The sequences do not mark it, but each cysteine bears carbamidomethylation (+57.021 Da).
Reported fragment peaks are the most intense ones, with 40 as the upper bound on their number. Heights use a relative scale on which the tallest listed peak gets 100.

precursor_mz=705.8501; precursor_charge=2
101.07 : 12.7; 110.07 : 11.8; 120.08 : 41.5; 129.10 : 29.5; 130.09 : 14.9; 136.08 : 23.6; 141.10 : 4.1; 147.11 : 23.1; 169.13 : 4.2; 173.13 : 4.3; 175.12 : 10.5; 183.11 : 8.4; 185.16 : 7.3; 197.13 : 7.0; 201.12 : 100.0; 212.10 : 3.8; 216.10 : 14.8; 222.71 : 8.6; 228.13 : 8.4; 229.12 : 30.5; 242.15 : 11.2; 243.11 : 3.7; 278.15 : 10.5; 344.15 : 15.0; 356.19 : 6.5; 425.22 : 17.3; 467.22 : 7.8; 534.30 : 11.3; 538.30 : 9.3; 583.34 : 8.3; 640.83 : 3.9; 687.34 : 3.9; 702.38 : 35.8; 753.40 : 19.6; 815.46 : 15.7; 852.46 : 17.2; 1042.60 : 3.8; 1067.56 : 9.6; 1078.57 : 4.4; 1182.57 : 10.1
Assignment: DLDSQVNTLFMK
Probability correct: 99%
Formula: C61H99N15O21S
Bond coverage: 8 of 11
Precursor neutral mass: 1409.686 Da
Residues whose order the peaks leave open: D1-L2, S4-Q5, N7-T8
Fragment matches:
101.07 : 12.7 "imm. Q"; 110.07 : 11.8 "n/a"; 120.08 : 41.5 "imm. F"; 129.10 : 29.5 "y1-H2O+"; 130.09 : 14.9 "y1-NH3+"; 136.08 : 23.6 "n/a"; 141.10 : 4.1 "n/a"; 147.11 : 23.1 "y1+"; 169.13 : 4.2 "n/a"; 173.13 : 4.3 "n/a"; 175.12 : 10.5 "n/a"; 183.11 : 8.4 "n/a"; 185.16 : 7.3 "n/a"; 197.13 : 7.0 "n/a"; 201.12 : 100.0 "a2+"; 212.10 : 3.8 "n/a"; 216.10 : 14.8 "SQ internal"; 222.71 : 8.6 "n/a"; 228.13 : 8.4 "QV internal"; 229.12 : 30.5 "b2+"; 242.15 : 11.2 "n/a"; 243.11 : 3.7 "n/a"; 278.15 : 10.5 "y2+"; 344.15 : 15.0 "b3+"; 356.19 : 6.5 "n/a"; 425.22 : 17.3 "y3+"; 467.22 : 7.8 "n/a"; 534.30 : 11.3 "n/a"; 538.30 : 9.3 "y4+"; 583.34 : 8.3 "n/a"; 640.83 : 3.9 "n/a"; 687.34 : 3.9 "n/a"; 702.38 : 35.8 "n/a"; 753.40 : 19.6 "y6+"; 815.46 : 15.7 "n/a"; 852.46 : 17.2 "y7+"; 1042.60 : 3.8 "n/a"; 1067.56 : 9.6 "y9+"; 1078.57 : 4.4 "n/a"; 1182.57 : 10.1 "y10+"

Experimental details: Organism of origin: Homo sapiens. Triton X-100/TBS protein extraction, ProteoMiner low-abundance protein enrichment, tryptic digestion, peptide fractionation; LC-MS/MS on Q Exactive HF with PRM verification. Recorded for this sample: material: liver tissue; method: LC-MS/MS, Q Exactive HF. Ions fragmented via HCD.